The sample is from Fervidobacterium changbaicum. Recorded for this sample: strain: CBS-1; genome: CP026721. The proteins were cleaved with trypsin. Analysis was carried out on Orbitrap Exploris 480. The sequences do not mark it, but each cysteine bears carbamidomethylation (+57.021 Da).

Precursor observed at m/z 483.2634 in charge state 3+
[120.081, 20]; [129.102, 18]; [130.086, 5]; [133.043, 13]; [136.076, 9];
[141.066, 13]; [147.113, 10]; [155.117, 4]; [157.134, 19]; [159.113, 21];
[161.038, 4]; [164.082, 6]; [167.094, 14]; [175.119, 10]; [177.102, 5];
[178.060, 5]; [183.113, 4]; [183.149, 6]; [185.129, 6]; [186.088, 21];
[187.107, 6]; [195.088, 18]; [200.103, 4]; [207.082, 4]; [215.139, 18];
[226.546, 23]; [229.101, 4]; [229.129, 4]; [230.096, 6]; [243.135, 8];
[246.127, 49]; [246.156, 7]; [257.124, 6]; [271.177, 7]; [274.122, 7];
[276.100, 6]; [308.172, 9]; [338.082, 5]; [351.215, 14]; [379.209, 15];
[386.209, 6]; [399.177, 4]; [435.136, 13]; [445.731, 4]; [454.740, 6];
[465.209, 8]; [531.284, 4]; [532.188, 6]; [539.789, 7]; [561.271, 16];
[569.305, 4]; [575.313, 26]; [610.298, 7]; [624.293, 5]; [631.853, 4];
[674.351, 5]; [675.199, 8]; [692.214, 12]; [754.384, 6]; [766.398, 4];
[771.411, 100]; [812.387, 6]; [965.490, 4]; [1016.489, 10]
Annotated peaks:
175.119,y1
186.088,b3
308.172,internal-LGH
379.209,internal-ALGH
386.209,y8^2+
445.731,y9-H2O^2+
454.740,y9^2+
531.284,y11-NH3^2+
539.789,y11^2+
561.271,y6
575.313,y12^2+
631.853,y13^2+
754.384,y8-NH3
771.411,y8
965.490,y10
First choice: GGAIALGHPIGASGNR, very high, 99%
PTMs: none
Chemical formula: C61H102N22O19
Calculated monoisotopic mass: 1446.7692 Da
Error: -0.5 ppm
Bonds covered: 8 of 15
From protein: Acetyl-CoA C-acetyltransferase (CBS1_09230, A0ABX5QTQ4)
Specificity: one end was not made by the enzyme
Stretches of unproven order: G1-A3, P9-I10, G11-N15